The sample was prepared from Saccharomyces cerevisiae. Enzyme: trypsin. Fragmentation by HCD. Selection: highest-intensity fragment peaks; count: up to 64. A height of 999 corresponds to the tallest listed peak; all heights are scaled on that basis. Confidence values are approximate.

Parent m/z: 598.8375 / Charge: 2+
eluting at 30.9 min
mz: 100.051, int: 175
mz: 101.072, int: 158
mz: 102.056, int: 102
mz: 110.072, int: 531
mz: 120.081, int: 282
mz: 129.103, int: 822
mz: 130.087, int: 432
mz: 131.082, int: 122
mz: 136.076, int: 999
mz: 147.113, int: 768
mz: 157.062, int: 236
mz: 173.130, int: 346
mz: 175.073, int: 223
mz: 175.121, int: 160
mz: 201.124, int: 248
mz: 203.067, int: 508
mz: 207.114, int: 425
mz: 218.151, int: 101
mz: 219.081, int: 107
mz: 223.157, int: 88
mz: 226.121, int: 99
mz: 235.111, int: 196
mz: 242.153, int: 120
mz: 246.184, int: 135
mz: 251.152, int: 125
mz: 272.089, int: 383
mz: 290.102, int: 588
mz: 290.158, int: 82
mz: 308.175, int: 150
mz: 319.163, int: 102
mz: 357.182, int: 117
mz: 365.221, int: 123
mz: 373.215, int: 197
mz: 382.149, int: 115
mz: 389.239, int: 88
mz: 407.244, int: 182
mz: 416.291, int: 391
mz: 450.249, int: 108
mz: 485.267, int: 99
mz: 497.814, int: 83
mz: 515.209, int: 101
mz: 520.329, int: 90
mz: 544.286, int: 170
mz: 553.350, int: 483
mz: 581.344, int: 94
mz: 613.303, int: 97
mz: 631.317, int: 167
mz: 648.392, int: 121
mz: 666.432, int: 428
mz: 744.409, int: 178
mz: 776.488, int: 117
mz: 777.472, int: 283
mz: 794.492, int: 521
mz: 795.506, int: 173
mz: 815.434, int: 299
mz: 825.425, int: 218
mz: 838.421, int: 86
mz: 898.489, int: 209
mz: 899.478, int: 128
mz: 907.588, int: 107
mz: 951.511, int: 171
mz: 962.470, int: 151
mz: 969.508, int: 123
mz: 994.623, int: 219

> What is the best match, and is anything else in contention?
SDSIQLHGLVK (0.99)

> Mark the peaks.
129.10 y1-H2O, 147.11 y1, 290.10 b3, 110.07 immonium H, 794.49 y7, 203.07 b2, 553.35 y5, 130.09 y1-NH3, 666.43 y6, 416.29 y4, 272.09 b3-H2O, 173.13 internal-SI-CO, 777.47 y7-NH3, 201.12 internal-SI, 175.07 a2, 994.62 y9, 407.24 internal-HGLV, 951.51 b9, 101.07 immonium Q, 308.18 internal-LHG, 246.18 y2, 251.15 internal-LH, 242.15 internal-IQ, 907.59 y8, 223.16 internal-LH-CO, 389.24 y7-NH3++, 838.42 b8, 497.81 y9++

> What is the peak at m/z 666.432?
You are looking at y6 at m/z 666.432, which corresponds to the last 6 residues (LHGLVK), charge 1+.

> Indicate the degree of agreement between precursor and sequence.
Since the calculated m/z is 598.8353, the error works out to +3.6 ppm.

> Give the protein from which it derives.
Pentamidine resistance factor, mitochondrial (PNT1, P38969), residues 19 to 29.

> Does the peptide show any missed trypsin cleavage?
Missed cleavages: none.